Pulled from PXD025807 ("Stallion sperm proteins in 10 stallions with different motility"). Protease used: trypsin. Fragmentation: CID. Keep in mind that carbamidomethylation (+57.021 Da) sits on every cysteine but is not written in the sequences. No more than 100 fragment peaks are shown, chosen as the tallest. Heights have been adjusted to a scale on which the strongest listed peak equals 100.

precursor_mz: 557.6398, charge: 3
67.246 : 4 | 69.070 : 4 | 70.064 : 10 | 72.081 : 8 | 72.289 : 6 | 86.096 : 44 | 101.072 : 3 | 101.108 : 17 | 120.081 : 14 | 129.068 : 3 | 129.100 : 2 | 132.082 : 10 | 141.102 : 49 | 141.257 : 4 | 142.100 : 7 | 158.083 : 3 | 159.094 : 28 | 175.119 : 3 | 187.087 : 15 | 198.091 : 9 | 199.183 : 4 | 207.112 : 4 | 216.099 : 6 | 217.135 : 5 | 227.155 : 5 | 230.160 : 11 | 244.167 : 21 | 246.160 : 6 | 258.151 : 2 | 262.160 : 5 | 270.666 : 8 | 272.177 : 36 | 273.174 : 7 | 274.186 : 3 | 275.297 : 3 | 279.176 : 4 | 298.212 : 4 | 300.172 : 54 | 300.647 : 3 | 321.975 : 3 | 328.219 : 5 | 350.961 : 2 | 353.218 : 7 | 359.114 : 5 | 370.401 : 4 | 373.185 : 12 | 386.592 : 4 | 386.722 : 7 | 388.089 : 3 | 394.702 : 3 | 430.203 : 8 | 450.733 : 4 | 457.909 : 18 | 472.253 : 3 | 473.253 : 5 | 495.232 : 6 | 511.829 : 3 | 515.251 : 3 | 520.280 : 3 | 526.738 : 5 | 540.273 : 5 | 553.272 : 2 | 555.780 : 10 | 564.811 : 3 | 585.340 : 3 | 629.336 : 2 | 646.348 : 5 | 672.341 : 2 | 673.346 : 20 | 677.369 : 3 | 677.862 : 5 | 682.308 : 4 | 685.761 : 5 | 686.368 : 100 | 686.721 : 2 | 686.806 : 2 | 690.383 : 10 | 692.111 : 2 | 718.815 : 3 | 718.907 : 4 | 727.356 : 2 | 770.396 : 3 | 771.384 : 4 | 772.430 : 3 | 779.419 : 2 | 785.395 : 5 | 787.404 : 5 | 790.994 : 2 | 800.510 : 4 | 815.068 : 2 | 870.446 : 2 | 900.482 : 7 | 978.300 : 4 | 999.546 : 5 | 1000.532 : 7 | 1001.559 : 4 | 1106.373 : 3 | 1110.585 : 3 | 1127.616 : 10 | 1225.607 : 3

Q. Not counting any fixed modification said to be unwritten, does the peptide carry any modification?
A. None to report.

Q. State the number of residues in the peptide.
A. It has 14 residues.

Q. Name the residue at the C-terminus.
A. Lysine, K.

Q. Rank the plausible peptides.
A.
* LWPFQVINDEGKPK [0.99]

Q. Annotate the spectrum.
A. 244.17 y2 | 673.35 y6 | 787.40 y7 | 900.48 y8 | 999.55 y9 | 1127.62 y10 | 686.37 y12^2 | 779.42 y13^2 | 300.17 b2 | 672.34 b5 | 270.67 y5-H2O^2 | 1110.59 y10-NH3 | 629.34 y11-NH3^2 | 677.37 y12-H2O^2 | 677.86 y12-NH3^2 | 770.40 y13-H2O^2 | 1225.61 b10-NH3 | 272.18 a2 | 373.19 internal PFQ | 585.34 internal PFQVI | 70.06 imm(P) | 72.08 imm(V) | 86.10 imm(L/I) | 101.07 imm(Q) | 101.11 imm(K) | 120.08 imm(F) | 159.09 imm(W)

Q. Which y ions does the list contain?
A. y2, y6, y7, y8, y9, y10, y12 and y13.